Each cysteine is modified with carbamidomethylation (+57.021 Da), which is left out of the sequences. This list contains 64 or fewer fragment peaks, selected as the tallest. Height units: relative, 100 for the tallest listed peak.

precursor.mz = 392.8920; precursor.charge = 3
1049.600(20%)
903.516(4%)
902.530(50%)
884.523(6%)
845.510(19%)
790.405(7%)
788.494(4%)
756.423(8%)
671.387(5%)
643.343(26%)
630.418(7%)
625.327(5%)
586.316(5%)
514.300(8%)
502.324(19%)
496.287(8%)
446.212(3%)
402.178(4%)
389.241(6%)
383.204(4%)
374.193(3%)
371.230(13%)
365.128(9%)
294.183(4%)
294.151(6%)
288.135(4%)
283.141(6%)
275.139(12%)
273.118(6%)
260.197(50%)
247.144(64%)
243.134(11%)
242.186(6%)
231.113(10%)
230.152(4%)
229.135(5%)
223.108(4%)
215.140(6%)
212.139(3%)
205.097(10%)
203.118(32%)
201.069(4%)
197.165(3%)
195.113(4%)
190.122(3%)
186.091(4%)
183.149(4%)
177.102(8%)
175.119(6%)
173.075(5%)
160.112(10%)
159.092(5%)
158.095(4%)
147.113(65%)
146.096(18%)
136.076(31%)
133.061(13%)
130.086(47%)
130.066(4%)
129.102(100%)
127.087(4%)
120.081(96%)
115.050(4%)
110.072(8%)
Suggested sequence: (+26)-TFGGGTKLEIK 70% or (+26)-TFGGGTKLELK 5%
Mass alone cannot separate the I and L versions.
Precursor neutral mass: 1175.654 Da
Labelled peaks (best match): [(115.050, "GG internal"), (120.081, "imm F"), (129.102, "y1-H2O+"), (130.086, "y1-NH3+"), (147.113, "y1+"), (177.102, "FG-CO internal"), (205.097, "FG internal"), (212.139, "TK-H2O internal"), (215.140, "LE-CO internal"), (230.152, "TK internal"), (242.186, "y2-H2O+"), (243.134, "LE internal"), (247.144, "a2+"), (260.197, "y2+"), (273.118, "GGGT internal"), (275.139, "b2+"), (371.230, "y3-H2O+"), (389.241, "y3+"), (502.324, "y4+"), (630.418, "y5+"), (788.494, "y7+"), (845.510, "y8+"), (884.523, "y9-H2O+"), (902.530, "y9+"), (1049.600, "y10+")]

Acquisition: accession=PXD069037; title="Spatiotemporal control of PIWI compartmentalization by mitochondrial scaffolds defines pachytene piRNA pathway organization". The biological source of the sample is Mus musculus. The sample: material: testis; genotype: wild type; time: adult; extract: immunoprecipitate. The protease used was trypsin. Instrument | Q Exactive. Note that fragments of known charge are reported as if singly charged.